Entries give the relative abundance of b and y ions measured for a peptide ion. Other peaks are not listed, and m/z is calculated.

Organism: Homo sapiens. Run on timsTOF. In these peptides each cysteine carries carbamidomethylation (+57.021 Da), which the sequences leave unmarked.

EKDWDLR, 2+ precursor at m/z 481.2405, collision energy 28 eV
-----
288.203; 0.46 = y2
373.172; 0.34 = b3
403.230; 0.41 = y3
559.251; 0.38 = b4
589.309; 0.48 = y4
674.278; 0.26 = b5
704.336; 1.00 = y5
787.362; 0.28 = b6
832.431; 0.31 = y6
-----

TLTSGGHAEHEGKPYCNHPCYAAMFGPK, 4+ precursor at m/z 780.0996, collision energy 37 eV
-----
316.187; 0.33 = b3
403.219; 0.11 = b4
448.255; 0.29 = y4
560.755; 0.27 = b11²⁺
571.262; 1.00 = y10²⁺
579.296; 0.12 = y5
650.333; 0.19 = y6
653.313; 0.19 = b13²⁺
654.321; 0.17 = b7
721.370; 0.13 = y7
854.400; 0.32 = b9
884.433; 0.11 = y8
906.886; 0.32 = y15²⁺
988.937; 0.12 = b18²⁺
1044.464; 0.15 = y9
1063.966; 0.11 = y18²⁺
1141.517; 0.14 = y10
1197.017; 0.17 = y20²⁺
1392.619; 0.13 = y12
-----

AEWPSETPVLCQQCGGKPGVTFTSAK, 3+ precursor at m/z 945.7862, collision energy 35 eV
-----
387.166; 0.52 = b3
484.219; 1.00 = b4
700.294; 0.41 = b6
801.341; 0.35 = b7
810.436; 0.39 = y8
863.406; 0.40 = y16²⁺
898.394; 0.40 = b8
907.488; 0.28 = y9
969.482; 0.21 = y18²⁺
1018.009; 0.60 = y19²⁺
1035.583; 0.21 = y10
1068.532; 0.61 = y20²⁺
1133.054; 0.23 = y21²⁺
1176.570; 0.21 = y22²⁺
1225.096; 0.38 = y23²⁺
-----

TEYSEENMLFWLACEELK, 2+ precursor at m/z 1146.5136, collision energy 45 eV
-----
231.098; 0.47 = b2
389.239; 0.42 = y3
518.282; 0.29 = y4
610.235; 0.44 = b5
678.313; 0.65 = y5
739.278; 0.42 = b6
749.350; 1.00 = y6
853.321; 0.66 = b7
862.434; 0.52 = y7
984.362; 0.16 = b8
1048.513; 0.33 = y8
1097.446; 0.55 = b9
1195.582; 0.32 = y9
1244.514; 0.27 = b10
1308.666; 0.19 = y10
1430.593; 0.22 = b11
1439.706; 0.26 = y11
1543.677; 0.67 = b12
1553.749; 0.23 = y12
1682.792; 0.34 = y13
-----

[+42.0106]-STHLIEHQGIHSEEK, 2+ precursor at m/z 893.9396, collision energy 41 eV
-----
368.156; 0.94 = b3
481.241; 0.98 = b4
629.289; 0.90 = y5
1064.512; 0.82 = y9
1193.555; 1.00 = y10
1306.639; 0.73 = y11
1419.723; 0.63 = y12
-----

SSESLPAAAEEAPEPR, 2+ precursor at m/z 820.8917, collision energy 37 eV
-----
272.172; 0.27 = y2
304.114; 0.15 = b3
391.146; 0.58 = b4
498.267; 0.38 = y4
504.230; 0.79 = b5
569.304; 0.27 = y5
601.283; 0.20 = b6
672.320; 0.15 = b7
698.347; 0.32 = y6
743.357; 0.62 = b8
814.394; 0.49 = b9
827.389; 0.30 = y7
898.427; 0.59 = y8
943.437; 0.14 = b10
969.464; 0.21 = y9
1040.501; 0.31 = y10
1072.479; 0.23 = b11
1137.553; 1.00 = y11
1143.516; 0.21 = b12
1250.638; 0.38 = y12
1337.670; 0.12 = y13
1369.612; 0.17 = b14
-----

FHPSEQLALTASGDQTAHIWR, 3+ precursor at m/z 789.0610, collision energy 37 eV
-----
285.135; 0.71 = b2
306.174; 0.34 = y4²⁺
361.198; 0.28 = y2
420.206; 0.54 = b7²⁺
455.725; 0.47 = b8²⁺
456.246; 0.74 = y7²⁺
469.219; 0.18 = b4
474.282; 0.38 = y3
512.267; 0.37 = b9²⁺
513.759; 0.42 = y8²⁺
542.270; 0.26 = y9²⁺
562.790; 0.30 = b10²⁺
585.786; 0.32 = y10²⁺
598.262; 0.07 = b5
598.309; 0.12 = b11²⁺
611.341; 0.29 = y4
671.829; 0.28 = y12²⁺
682.378; 0.21 = y5
726.321; 0.35 = b6
727.849; 0.35 = b14²⁺
728.371; 0.08 = y13²⁺
763.889; 0.26 = y14²⁺
783.426; 0.26 = y6
839.405; 0.18 = b7
842.402; 0.24 = b16²⁺
884.460; 0.17 = y16²⁺
910.442; 0.36 = b8
911.485; 0.23 = y7
948.982; 0.12 = y17²⁺
992.498; 0.34 = y18²⁺
1002.992; 0.30 = b19²⁺
1023.526; 0.19 = b9
1026.512; 0.17 = y8
1041.024; 1.00 = y19²⁺
1083.533; 0.22 = y9
1109.554; 0.34 = y20²⁺
1170.565; 0.29 = y10
1241.602; 0.27 = y11
1342.650; 0.23 = y12
-----

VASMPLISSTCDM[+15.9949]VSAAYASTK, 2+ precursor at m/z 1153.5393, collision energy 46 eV
-----
335.193; 0.34 = y3
406.230; 0.68 = y4
569.293; 0.74 = y5
599.322; 0.53 = b6
640.330; 1.00 = y6
711.367; 0.86 = y7
712.406; 0.68 = b7
798.399; 0.97 = y8
799.438; 0.92 = b8
886.470; 0.70 = b9
987.518; 0.93 = b10
1507.640; 0.51 = y14
1508.679; 0.85 = b14
1594.672; 0.65 = y15
1595.711; 0.31 = b15
-----

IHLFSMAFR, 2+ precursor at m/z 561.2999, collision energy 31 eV
-----
251.150; 1.00 = b2
364.234; 0.84 = b3
393.224; 0.61 = y3
511.303; 0.57 = b4
524.265; 0.41 = y4
611.297; 0.33 = y5
758.365; 0.88 = y6
871.449; 0.80 = y7
947.481; 0.54 = b8
1008.508; 0.68 = y8
-----

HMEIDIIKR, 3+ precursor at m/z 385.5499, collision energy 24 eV
-----
269.107; 0.43 = b2
303.214; 1.00 = y2
322.708; 0.54 = y5²⁺
398.149; 0.75 = b3
416.298; 0.33 = y3
509.292; 0.54 = y8²⁺
511.233; 0.45 = b4
529.382; 0.27 = y4
626.260; 0.34 = b5
644.409; 0.16 = y5
757.493; 0.34 = y6
886.536; 0.31 = y7
-----

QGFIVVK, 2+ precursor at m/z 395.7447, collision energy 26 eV
-----
246.181; 0.28 = y2
333.156; 0.42 = b3
345.250; 0.53 = y3
446.240; 1.00 = b4
458.334; 0.26 = y4
605.402; 0.36 = y5
644.377; 0.32 = b6
662.424; 0.35 = y6
-----